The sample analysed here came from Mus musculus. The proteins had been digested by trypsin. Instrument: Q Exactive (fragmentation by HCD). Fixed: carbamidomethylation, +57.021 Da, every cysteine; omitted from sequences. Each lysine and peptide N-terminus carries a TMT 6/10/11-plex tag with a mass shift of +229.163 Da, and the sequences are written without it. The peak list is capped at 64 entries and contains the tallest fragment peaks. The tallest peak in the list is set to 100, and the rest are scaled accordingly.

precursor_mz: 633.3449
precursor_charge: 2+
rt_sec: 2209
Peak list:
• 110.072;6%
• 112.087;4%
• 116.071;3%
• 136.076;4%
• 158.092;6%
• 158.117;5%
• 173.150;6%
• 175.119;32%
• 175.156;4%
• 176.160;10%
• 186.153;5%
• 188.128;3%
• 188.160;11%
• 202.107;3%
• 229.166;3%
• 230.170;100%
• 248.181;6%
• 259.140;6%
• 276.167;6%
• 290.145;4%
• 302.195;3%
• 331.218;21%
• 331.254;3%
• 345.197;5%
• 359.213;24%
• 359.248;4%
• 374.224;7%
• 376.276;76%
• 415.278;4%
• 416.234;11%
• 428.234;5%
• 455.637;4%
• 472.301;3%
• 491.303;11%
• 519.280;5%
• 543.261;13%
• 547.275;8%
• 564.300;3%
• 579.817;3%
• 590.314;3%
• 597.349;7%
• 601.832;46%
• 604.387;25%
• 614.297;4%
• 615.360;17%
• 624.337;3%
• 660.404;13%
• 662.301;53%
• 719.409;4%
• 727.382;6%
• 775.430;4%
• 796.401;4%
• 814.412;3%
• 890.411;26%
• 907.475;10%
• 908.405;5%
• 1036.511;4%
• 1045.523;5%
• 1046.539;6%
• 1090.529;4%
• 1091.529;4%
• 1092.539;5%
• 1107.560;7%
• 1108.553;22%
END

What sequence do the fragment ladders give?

Precursor record: m/z 633.3449 | charge 2+ | neutral mass 1264.675 Da.

y series, read from the C-terminus, starting from water plus a proton (19.018):
y1 376.276: +357.258 = K(+229.16)
y2 491.303: +115.027 = D
y3 604.387: +113.084 = L/I
y4 719.409: +115.022 = D
y6 907.475: +188.066 = possibly G + M, or S + T
Intact peptide (MH+) less the final y ion: 358.21 = E with the terminal +229.16

Stepping through the b ions from the N-terminus, beginning from a proton (1.007):
b1 359.213: +358.206 = E with the terminal +229.16
b2 416.234: +57.021 = G
b3 547.275: +131.041 = M
b4 662.301: +115.026 = D
b6 890.411: +228.110 = possibly D + L/I, or E + V, or M + P
Difference between MH+ less water and the last b ion: 357.26 = K(+229.16)

The peptide that matches is EGMDLDK, with a calculated mass of 1264.674 Da. Caveat: nothing in these steps tells L from I.

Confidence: very strong
Fragment assignments: 376.276: y1 +K; 491.303: y2 +D; 604.387: y3 +L; 719.409: y4 +D; 907.475: y6 +GM; 359.213: b1 +E; 416.234: b2 +G; 547.275: b3 +M; 662.301: b4 +D; 890.411: b6 +LD; 359.248: y1-NH3; 331.218: a1; 519.280: a3; 624.337: prec-H2O^2+; 230.170: cleaved tag